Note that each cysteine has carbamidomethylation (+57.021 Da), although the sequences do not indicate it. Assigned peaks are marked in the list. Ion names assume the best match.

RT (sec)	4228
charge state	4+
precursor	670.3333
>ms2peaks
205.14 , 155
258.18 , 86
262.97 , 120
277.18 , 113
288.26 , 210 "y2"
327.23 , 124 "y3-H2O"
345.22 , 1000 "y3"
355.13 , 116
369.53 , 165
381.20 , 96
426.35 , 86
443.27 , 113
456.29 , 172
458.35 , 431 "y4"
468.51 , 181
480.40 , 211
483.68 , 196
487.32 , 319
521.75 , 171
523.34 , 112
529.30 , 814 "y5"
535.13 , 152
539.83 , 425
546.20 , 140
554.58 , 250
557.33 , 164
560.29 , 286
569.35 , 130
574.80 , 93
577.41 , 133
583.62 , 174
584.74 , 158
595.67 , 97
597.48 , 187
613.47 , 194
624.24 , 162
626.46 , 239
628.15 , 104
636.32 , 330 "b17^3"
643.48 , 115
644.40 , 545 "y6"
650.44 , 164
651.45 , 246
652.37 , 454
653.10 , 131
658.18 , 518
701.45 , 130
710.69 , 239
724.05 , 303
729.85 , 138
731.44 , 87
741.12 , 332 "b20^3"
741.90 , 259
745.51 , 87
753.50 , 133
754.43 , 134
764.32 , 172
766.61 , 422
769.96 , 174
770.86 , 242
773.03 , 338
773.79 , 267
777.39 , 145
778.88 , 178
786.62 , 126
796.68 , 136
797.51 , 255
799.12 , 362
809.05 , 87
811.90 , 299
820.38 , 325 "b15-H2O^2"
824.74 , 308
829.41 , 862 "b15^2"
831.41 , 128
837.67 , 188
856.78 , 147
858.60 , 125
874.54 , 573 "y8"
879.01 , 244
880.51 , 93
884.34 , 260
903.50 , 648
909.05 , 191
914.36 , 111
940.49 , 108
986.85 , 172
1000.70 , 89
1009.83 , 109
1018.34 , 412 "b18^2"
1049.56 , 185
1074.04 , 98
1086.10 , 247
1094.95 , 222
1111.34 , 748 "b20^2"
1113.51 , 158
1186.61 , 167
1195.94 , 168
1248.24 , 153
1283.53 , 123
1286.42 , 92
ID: GKDLGLHMLEDFVDSFTEDALGLR
How sure: 0.99
Organism: Rattus norvegicus
Order taken from the database: G1-S15, L23-R24

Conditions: The sample was prepared from Rattus norvegicus. Sample details: strain: Brown Norway; material: retina. Protease: trypsin. Spectra were acquired on LTQ Orbitrap Velos. Low-resolution MS/MS; allow 0.5 m/z on fragment masses.